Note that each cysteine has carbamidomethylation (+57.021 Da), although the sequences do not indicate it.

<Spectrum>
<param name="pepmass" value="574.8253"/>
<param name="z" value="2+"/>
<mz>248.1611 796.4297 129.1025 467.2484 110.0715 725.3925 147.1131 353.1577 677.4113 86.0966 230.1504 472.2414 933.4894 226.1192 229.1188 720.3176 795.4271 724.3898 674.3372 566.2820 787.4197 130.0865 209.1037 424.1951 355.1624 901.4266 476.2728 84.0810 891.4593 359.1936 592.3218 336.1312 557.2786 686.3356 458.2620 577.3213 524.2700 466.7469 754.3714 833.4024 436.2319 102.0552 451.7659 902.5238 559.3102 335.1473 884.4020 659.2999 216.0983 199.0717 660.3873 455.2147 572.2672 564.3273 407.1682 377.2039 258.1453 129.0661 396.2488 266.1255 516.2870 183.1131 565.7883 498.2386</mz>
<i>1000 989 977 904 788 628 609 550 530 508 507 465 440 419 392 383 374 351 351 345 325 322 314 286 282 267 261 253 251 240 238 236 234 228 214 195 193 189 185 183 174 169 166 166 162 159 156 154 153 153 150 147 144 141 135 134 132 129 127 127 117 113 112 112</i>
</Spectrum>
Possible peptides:
* KTN[Deamidated]TIN[Deamidated]LKSK - 90%
Chemical formula: C49H89N13O18
Theoretical neutral mass: 1147.6449 Da
Explained intensity: 21%
Bonds covered: 6 of 9
Ions assigned: y1 = 147.1131 | b2 = 230.1504 | b5 = 559.3102 | b6 = 674.3372 | b7 = 787.4197 | b8(2+) = 458.2620 | y1-18 = 129.1025 | y1-17 = 130.0865 | imm. K-17 = 84.0810 | imm. L/I = 86.0966

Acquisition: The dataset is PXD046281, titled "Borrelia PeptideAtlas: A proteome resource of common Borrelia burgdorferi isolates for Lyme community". This one is from Borreliella burgdorferi. Conditions of this sample: run type: fraction series; strain: B31-5A4; extract: total proteome, high pH reversed-phase fractionation; fraction: fraction 13.